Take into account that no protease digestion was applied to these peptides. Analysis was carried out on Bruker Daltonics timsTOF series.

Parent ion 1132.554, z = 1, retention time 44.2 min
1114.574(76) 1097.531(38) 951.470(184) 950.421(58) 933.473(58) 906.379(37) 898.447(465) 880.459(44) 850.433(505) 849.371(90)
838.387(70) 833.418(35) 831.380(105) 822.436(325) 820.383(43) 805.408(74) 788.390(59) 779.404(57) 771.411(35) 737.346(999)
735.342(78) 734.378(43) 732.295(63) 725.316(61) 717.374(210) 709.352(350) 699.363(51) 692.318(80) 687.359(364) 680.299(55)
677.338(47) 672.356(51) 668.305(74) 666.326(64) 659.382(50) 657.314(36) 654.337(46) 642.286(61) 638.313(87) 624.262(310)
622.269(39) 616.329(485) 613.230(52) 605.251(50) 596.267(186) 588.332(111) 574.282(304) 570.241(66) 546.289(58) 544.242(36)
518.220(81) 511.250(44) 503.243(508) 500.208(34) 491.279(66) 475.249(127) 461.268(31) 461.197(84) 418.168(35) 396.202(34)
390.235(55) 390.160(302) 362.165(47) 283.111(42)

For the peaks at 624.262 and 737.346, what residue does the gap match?
The gap equals 113.084 and corresponds to leucine or isoleucine (L/I), which has a residue mass of 113.084.

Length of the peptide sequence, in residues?
9 residues long.

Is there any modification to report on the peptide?
None.

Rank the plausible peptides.
AYPEYLITY
Probability: 0.99

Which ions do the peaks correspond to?
396.202 is y3; 672.356 is y5; 898.447 is y7; 461.197 is b4; 624.262 is b5; 737.346 is b6; 850.433 is b7; 951.470 is b8; 491.279 is y4-H2O; 654.337 is y5-H2O; 933.473 is b8-H2O; 596.267 is a5; 709.352 is a6; 822.436 is a7; 390.160 is int(YPE); 390.235 is int(YLI); 503.243 is int(PEYL); 616.329 is int(PEYLI); 717.374 is int(PEYLIT)

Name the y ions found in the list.
y3, y5 and y7.

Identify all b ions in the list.
b4, b5, b6, b7 and b8.

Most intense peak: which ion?
m/z 737.346: b6, the first 6 residues (AYPEYL), charge 1+.

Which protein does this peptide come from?
Poly [ADP-ribose] polymerase tankyrase-1 (TNKS, O95271), residues 1300 to 1308 (not unique: other genes encoding it, 1).